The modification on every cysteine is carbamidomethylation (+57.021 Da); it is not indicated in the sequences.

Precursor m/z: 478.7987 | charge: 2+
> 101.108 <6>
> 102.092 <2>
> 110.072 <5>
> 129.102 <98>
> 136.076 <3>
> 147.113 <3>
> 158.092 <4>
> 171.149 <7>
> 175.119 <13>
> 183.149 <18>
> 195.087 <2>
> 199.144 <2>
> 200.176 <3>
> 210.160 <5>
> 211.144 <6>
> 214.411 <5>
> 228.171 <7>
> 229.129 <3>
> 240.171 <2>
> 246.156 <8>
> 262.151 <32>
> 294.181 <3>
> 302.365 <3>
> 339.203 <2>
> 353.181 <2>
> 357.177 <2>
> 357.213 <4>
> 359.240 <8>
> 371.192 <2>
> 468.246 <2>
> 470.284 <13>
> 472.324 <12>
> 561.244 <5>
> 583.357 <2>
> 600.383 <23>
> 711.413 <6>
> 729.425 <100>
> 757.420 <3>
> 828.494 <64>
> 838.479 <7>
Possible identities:
1. KVEQLIAR | 99%
Mods: none
Theoretical neutral mass: 955.5815 Da
Precursor error: +1.4 ppm
Matched intensity: 60%
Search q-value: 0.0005
Precursor neutral mass: 955.583 Da
Stretches of unproven order: none
What each peak is: 729.425 is y(6) | 828.494 is y(7) | 600.383 is y(5) | 470.284 is p-17(2+) | 175.119 is y(1) | 472.324 is y(4) | 246.156 is y(2) | 359.240 is y(3) | 228.171 is b(2) | 101.108 is a(1) | 711.413 is y(6)-18 | 211.144 is b(2)-17 | 210.160 is b(2)-18 | 357.213 is b(3) | 158.092 is y(1)-17 | 229.129 is y(2)-17 | 200.176 is a(2) | 468.246 is b(4)-17 | 353.181 is int. EQL-18 | 583.357 is y(5)-17 | 357.177 is int. VEQ | 339.203 is b(3)-18 | 371.192 is int. EQL

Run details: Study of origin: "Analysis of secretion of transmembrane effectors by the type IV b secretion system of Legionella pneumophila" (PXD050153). The sample was obtained from Legionella pneumophila. Protein cleavage by trypsin. Fragmentation was carried out by HCD, with Q Exactive as the instrument.